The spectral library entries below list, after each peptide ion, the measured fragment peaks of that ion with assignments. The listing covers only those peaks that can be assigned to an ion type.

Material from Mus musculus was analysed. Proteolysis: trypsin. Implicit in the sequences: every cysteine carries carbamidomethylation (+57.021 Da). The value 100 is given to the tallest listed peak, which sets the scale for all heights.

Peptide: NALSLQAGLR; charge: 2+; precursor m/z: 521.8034
112.087 (7%) = immonium R-NH3
158.092 (54%) = a(2)
175.119 (72%) = y(1)
186.087 (41%) = b(2)
282.144 (7%) = b(3)-NH3
299.172 (22%) = b(3)
368.194 (8%) = b(4)-H2O
416.261 (12%) = y(4)
544.321 (24%) = y(5)
657.402 (18%) = y(6)
744.435 (100%) = y(7)
857.518 (50%) = y(8)
Assignment confidence: near certain

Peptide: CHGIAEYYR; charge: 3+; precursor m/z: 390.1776
102.055 (47%) = immonium E
110.071 (17%) = immonium H
136.076 (100%) = immonium Y
158.093 (13%) = y(1)-NH3
175.119 (74%) = y(1)
298.096 (31%) = b(2)
308.171 (15%) = internal HGI
321.155 (9%) = y(2)-NH3
338.181 (43%) = y(2)
355.118 (46%) = b(3)
440.207 (16%) = a(4)
468.201 (28%) = b(4)
501.245 (55%) = y(3)
539.238 (20%) = b(5)
612.276 (22%) = y(4)-H2O
630.287 (21%) = y(4)
Assignment confidence: near certain